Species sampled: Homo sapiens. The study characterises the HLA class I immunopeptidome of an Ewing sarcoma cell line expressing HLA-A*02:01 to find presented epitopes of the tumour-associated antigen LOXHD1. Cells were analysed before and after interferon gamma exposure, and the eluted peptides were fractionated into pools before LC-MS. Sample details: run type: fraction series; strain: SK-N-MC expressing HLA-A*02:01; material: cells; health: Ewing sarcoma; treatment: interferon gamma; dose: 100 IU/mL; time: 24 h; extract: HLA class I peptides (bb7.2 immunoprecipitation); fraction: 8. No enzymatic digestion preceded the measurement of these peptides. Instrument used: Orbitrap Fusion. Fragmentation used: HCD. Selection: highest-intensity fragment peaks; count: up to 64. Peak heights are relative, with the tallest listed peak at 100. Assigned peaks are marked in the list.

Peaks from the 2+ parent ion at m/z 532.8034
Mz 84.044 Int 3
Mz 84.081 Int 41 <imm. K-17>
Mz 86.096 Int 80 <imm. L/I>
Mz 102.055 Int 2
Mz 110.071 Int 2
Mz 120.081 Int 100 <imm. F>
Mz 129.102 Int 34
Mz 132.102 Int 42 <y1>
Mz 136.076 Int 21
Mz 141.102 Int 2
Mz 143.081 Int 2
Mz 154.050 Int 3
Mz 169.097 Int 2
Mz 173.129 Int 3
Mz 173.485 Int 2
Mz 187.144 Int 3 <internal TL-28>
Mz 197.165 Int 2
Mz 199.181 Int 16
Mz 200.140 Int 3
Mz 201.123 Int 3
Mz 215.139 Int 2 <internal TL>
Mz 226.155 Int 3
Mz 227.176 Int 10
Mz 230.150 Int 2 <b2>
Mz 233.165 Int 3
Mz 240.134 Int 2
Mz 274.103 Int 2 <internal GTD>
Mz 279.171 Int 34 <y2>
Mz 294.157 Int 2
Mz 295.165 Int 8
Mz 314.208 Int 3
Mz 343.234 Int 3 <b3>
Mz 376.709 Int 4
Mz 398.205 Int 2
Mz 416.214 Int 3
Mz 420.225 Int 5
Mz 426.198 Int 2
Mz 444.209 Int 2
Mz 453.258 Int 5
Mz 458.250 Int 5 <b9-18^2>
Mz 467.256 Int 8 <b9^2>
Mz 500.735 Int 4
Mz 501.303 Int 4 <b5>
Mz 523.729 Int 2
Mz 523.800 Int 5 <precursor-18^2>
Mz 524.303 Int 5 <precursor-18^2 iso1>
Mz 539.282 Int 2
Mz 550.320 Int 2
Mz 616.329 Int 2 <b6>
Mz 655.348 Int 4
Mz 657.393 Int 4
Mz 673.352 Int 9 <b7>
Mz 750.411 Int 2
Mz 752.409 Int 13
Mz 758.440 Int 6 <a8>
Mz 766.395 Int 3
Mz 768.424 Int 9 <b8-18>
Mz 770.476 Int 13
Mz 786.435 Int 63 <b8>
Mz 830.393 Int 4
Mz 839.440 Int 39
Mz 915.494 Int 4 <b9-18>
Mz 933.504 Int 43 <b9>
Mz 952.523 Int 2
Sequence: KTLGTDGLFL
Chance of being right: 98%
Mods: none; Chemical formula: C49H81N11O15; Calculated mass: 1063.5914 Da; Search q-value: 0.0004; Precursor neutral mass: 1063.592 Da; Residues the ladder does not order: K1-T2, G4-T5